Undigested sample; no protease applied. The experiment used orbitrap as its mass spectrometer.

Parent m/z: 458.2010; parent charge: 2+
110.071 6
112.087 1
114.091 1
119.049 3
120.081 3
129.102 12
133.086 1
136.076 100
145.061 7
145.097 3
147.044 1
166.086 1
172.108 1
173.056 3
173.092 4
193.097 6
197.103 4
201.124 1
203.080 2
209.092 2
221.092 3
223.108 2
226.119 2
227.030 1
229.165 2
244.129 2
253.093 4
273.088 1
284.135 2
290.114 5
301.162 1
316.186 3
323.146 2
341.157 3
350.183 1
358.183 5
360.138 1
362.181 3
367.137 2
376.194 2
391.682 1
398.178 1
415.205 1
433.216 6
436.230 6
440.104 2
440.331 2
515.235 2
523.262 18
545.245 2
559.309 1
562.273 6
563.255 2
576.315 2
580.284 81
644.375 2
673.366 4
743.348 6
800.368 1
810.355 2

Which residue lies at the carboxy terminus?
Phenylalanine, symbol F.

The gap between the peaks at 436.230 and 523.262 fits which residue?
Subtraction gives 87.032, which matches the residue mass of serine (S) (87.032).

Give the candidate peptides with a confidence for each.
#1 DGYGSGRGF (confidence 0.99)

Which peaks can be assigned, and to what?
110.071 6 ?
112.087 1 Imm-R-NH3
114.091 1 ?
119.049 3 ?
120.081 3 Imm-F
129.102 12 ?
133.086 1 ?
136.076 100 Imm-Y
145.061 7 a2
145.097 3 ?
147.044 1 ?
166.086 1 y1
172.108 1 ?
173.056 3 b2
173.092 4 ?
193.097 6 int GY-CO
197.103 4 ?
201.124 1 ?
203.080 2 ?
209.092 2 ?
221.092 3 int GY
223.108 2 y2
226.119 2 ?
227.030 1 ?
229.165 2 ?
244.129 2 ?
253.093 4 ?
273.088 1 ?
284.135 2 ?
290.114 5 ?
301.162 1 int SGR
316.186 3 ?
323.146 2 ?
341.157 3 ?
350.183 1 ?
358.183 5 int GSGR
360.138 1 ?
362.181 3 y3-NH3
367.137 2 ?
376.194 2 ?
391.682 1 y8-H2O++
398.178 1 ?
415.205 1 ?
433.216 6 ?
436.230 6 y4
440.104 2 ?
440.331 2 ?
515.235 2 ?
523.262 18 y5
545.245 2 ?
559.309 1 ?
562.273 6 y6-H2O
563.255 2 y6-NH3
576.315 2 ?
580.284 81 y6
644.375 2 ?
673.366 4 ?
743.348 6 y7
800.368 1 y8
810.355 2 ?

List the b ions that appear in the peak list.
b2.

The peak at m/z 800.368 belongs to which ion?
At m/z 800.368 the ion is y8, which denotes the last 8 residues (GYGSGRGF), charge 1+.

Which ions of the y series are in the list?
y1, y2, y4, y5, y6, y7 and y8.